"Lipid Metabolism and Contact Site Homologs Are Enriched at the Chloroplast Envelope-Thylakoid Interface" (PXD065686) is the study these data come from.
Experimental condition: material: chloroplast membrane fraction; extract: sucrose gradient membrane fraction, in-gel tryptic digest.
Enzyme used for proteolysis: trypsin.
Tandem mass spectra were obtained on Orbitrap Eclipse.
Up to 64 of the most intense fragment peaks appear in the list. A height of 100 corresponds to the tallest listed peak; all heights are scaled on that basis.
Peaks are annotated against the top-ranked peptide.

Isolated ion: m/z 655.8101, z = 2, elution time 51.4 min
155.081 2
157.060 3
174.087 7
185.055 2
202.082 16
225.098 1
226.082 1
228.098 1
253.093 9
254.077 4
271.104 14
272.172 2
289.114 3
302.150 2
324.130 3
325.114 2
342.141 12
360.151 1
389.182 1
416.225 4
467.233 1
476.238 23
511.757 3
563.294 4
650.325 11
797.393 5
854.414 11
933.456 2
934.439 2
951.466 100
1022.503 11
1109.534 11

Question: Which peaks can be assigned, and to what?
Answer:
mz,ion
272.172,y2
416.225,y4
563.294,y5
650.325,y6
797.393,y7
854.414,y8
951.466,y9
476.238,y9^2
1022.503,y10
511.757,y10^2
1109.534,y11
202.082,b2
289.114,b3
360.151,b4
933.456,y9-18
934.439,y9-17
467.233,y9-18^2
185.055,b2-17
271.104,b3-18
342.141,b4-18
174.087,a2
155.081,PG internal
302.150,PGF internal
389.182,PGFS internal

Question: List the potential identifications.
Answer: {"NSSAPGFSFGSPR": "99%"}

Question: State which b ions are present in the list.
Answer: b2, b3 and b4.

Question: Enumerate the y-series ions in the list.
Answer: y2, y4, y5, y6, y7, y8, y9, y10 and y11.

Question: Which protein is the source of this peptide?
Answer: NAD(P)-binding domain-containing protein (KIW84_075688, A0A9D4ZZT6, Pisum sativum), residues 92 to 104.

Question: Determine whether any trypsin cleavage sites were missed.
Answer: No, none.